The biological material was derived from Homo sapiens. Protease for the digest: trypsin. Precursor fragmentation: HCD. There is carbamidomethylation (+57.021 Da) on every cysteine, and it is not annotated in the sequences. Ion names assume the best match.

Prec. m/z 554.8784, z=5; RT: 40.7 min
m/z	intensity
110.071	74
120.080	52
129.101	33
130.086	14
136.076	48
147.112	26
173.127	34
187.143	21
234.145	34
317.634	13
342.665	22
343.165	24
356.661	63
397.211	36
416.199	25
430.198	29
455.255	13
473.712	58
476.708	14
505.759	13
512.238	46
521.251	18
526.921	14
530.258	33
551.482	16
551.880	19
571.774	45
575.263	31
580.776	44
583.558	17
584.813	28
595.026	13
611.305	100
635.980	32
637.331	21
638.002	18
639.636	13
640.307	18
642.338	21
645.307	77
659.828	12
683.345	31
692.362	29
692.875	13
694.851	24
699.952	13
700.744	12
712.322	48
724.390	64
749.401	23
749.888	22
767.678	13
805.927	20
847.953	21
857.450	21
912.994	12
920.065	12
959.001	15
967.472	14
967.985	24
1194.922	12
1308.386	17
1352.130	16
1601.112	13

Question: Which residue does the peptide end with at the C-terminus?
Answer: K, lysine.

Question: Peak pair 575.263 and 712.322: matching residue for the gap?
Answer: Difference 137.059, in line with histidine (H) (residue mass 137.059).

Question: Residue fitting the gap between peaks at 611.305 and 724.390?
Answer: Measured gap 113.085 versus residue mass 113.084: a match to leucine or isoleucine (L/I).

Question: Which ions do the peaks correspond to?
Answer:
147.112: y1 +K
234.145: y2 +S
397.211: y3 +Y
512.238: y4 +D
611.305: y5 +V
724.390: y6 +L
584.813: y10 2+
692.362: y12 2+ +TN
805.927: y14 2+ +LN
912.994: y16 2+ +LT
638.002: y17 3+ +S
575.263: b4
712.322: b5 +H
356.661: b5 2+
430.198: b6 2+ +F
473.712: b7 2+ +S
530.258: b8 2+ +L
580.776: b9 2+ +T
637.331: b10 2+ +L
967.472: b16 2+
645.307: b16 3+
129.101: y1-H2O
130.086: y1-NH3
683.345: y12-H2O 2+
521.251: b8-H2O 2+
571.774: b9-H2O 2+
551.482: precursor-NH3 5+
110.071: immonium H
120.080: immonium F
136.076: immonium Y

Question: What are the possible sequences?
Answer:
  [Acetyl]-DRFNHFSLTLNTNHGHILVDYSK	0.99

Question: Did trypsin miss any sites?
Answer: 1, after R2.

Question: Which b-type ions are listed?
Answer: b4, b5, b6, b7, b8, b9, b10 and b16.

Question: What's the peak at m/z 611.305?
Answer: The peak at m/z 611.305 is the ion y5, which here means the last 5 residues (VDYSK), charge 1+.

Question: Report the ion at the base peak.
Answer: That's y5 at m/z 611.305, in other words the last 5 residues (VDYSK), charge 1+.